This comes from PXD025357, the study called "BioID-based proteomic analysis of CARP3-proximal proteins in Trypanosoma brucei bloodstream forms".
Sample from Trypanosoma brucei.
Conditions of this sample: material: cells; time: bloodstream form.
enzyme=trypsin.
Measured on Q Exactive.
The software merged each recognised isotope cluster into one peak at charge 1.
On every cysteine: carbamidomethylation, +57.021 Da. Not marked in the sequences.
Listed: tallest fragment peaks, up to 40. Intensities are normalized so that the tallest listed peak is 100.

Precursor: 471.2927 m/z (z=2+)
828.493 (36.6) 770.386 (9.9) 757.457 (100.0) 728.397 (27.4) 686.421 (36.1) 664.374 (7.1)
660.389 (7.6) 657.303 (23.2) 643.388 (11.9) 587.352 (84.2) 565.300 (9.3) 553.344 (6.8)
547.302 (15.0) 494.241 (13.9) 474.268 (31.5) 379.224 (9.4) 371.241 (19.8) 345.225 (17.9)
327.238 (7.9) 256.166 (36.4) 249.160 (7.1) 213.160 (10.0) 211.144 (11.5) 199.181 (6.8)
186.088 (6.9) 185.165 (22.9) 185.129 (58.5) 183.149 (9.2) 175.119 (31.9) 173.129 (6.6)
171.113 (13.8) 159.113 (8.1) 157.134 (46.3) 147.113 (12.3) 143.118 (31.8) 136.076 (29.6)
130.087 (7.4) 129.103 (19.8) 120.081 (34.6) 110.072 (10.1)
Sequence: LAAVLEVAR
Estimated confidence: secure, 99%
PTMs: none; Chemical formula: C42H76N12O12; Error: +0.3 ppm; Share of listed intensity explained: 62%; Cleavages seen: 7 of 8; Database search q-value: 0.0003; Order not fixed by the main ion series: V7-A8
Identified fragments: 757.457 = y7 | 587.352 = y5 | 185.129 = b2 | 157.134 = a2 | 828.493 = y8 | 256.166 = b3 | 686.421 = y6 | 175.119 = y1 | 143.118 = internal AV-CO | 474.268 = y4 | 185.165 = internal VL-CO | 345.225 = y3 | 171.113 = internal AV | 213.160 = internal VL